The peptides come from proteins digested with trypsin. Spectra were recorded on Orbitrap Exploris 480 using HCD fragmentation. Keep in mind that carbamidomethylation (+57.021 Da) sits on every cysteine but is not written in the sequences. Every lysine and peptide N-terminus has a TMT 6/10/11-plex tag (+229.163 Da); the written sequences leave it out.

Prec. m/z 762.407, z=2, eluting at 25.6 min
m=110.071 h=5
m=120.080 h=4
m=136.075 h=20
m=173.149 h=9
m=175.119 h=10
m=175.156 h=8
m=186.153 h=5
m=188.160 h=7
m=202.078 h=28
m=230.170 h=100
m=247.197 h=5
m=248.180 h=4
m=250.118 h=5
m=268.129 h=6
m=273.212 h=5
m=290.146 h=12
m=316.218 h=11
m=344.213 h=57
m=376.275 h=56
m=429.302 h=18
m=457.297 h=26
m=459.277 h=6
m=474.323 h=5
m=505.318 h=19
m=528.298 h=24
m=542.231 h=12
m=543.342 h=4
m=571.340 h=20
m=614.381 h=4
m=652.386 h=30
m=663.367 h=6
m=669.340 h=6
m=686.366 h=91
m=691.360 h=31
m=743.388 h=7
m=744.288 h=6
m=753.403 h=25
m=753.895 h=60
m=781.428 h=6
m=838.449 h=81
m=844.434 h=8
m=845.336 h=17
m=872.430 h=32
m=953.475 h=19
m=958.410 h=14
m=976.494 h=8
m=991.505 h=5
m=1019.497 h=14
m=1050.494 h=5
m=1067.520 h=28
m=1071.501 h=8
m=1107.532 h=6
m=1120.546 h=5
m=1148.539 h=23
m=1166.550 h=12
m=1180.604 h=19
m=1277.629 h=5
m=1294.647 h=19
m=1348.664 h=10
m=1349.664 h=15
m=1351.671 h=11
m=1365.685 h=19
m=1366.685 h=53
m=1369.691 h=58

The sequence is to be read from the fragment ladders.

Given a precursor m/z of 762.407 and a charge of 2+, the neutral mass equals 1522.799 Da.

The y-ion series, read from the C-terminus, with a start of 19.018 (water plus a proton):
y1 376.275: +357.257 = K(+229.16)
y2 505.318: +129.043 = E
y3 652.386: +147.068 = F
y4 781.428: +129.042 = E
y5 838.449: +57.021 = G
y6 953.475: +115.026 = D
y7 1067.520: +114.045 = N
y8 1180.604: +113.084 = L/I
Whole peptide (MH+) minus the last y ion: 343.20 = N with the terminal +229.16

b-ion ladder, read starting at the N-terminus, from a single proton (1.007):
b1 344.213: +343.206 = N with the terminal +229.16
b2 457.297: +113.084 = L/I
b3 571.340: +114.043 = N
b4 686.366: +115.026 = D
b5 743.388: +57.022 = G
b6 872.430: +129.042 = E
b7 1019.497: +147.067 = F
b8 1148.539: +129.042 = E
From: last b ion; to: whole peptide (MH+ - H2O); difference: 357.26 = K(+229.16)

The matched sequence, NLNDGEFEK, has a theoretical mass of 1522.803 Da. Note that the steps do not separate L from I.

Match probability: 0.99
Peak labels: 120.08 F immonium; 230.17 cleaved tag; 316.22 a_1; 344.21 b_1; 376.28 y_1; 429.30 a_2; 457.30 b_2; 505.32 y_2; 543.34 a_3; 571.34 b_3; 652.39 y_3; 669.34 b_4-NH3; 686.37 b_4; 743.39 b_5; 753.40 precursor-H2O++; 753.90 precursor-NH3++; 781.43 y_4; 838.45 y_5; 844.43 a_6; 872.43 b_6; 953.48 y_6; 991.51 a_7; 1019.50 b_7; 1050.49 y_7-NH3; 1067.52 y_7; 1120.55 a_8; 1148.54 b_8; 1180.60 y_8